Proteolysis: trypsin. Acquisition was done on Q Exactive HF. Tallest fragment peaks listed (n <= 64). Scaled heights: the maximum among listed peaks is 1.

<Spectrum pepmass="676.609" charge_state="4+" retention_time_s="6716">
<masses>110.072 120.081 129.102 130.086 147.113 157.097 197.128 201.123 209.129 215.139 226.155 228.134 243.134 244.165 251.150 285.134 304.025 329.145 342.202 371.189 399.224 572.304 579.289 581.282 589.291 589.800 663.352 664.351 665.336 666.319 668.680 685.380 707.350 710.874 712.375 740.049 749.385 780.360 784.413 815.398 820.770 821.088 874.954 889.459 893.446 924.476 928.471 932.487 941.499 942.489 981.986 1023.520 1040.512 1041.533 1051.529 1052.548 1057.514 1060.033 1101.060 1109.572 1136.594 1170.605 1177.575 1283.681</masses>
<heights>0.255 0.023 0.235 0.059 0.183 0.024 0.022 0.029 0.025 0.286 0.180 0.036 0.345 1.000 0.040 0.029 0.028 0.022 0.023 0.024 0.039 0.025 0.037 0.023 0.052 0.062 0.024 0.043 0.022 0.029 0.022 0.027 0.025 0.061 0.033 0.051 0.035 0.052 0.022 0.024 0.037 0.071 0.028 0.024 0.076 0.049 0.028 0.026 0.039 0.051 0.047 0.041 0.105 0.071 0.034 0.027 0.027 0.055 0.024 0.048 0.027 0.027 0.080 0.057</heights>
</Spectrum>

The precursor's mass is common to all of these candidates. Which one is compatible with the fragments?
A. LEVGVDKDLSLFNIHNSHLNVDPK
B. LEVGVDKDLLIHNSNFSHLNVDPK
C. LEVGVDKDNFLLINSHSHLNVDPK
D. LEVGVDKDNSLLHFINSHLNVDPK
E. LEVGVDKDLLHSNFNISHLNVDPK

Which one? D, LEVGVDKDNSLLHFINSHLNVDPK.

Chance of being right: 0.99
Matched peaks:
110.072 imm(H)
120.081 imm(F)
129.102 y1-H2O
130.086 y1-NH3
147.113 y1
157.097 internal-VG
201.123 internal-SL
215.139 a2
226.155 y2-H2O
228.134 internal-IN
243.134 b2
244.165 y2
251.150 internal-LH
285.134 internal-HF
329.145 internal-NVD
342.202 b3
399.224 b4
572.304 y5
685.380 y6
710.874 b13 2+
749.385 b20 3+
784.413 b14 2+
820.770 b22 3+
821.088 y22 3+
889.459 b16-NH3 2+
924.476 y16 2+
932.487 b17-H2O 2+
941.499 b17 2+
981.986 y17 2+
1023.520 y9
1057.514 b10
1136.594 y10
1170.605 b11
1283.681 b12